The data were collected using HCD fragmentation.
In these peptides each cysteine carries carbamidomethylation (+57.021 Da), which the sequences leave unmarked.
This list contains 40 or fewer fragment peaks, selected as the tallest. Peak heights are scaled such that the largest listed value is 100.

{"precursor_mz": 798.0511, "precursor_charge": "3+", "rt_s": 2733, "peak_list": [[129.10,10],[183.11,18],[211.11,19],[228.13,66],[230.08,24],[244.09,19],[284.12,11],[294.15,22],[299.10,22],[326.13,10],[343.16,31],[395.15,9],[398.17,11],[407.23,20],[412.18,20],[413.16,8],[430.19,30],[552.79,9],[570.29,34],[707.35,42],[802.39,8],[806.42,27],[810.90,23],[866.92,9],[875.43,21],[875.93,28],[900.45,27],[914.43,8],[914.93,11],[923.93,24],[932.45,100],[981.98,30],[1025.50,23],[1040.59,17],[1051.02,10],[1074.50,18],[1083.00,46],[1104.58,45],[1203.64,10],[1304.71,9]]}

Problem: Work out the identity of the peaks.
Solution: 294.15 [y2], 407.23 [y3], 570.29 [y4], 707.35 [y5], 806.42 [y6], 1104.58 [y9], 552.79 [y9^2], 1203.64 [y10], 810.90 [y14^2], 875.43 [y15^2], 932.45 [y16^2], 981.98 [y17^2], 1025.50 [y18^2], 1083.00 [y19^2], 228.13 [b2], 343.16 [b3], 430.19 [b4], 129.10 [y1-H2O], 802.39 [y14-NH3^2], 866.92 [y15-NH3^2], 900.45 [y16-CH4SO^2], 923.93 [y16-NH3^2], 1074.50 [y19-NH3^2], 211.11 [b2-NH3], 326.13 [b3-NH3], 412.18 [b4-H2O], 413.16 [b4-NH3], 230.08 [internal ND], 244.09 [internal NE], 875.93 [y15^2 13C]

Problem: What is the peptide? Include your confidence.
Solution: LNDSVNENSDTVGQIVHYIM[Oxidation]K
Estimated confidence: 99%
Close rivals: none

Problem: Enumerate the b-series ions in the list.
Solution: b2, b3 and b4.

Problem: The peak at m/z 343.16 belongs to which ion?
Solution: Identity of m/z 343.16: b3 - the first 3 residues (LND), charge 1+.

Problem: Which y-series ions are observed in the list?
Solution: y2, y3, y4, y5, y6, y9, y10, y14, y15, y16, y17, y18 and y19.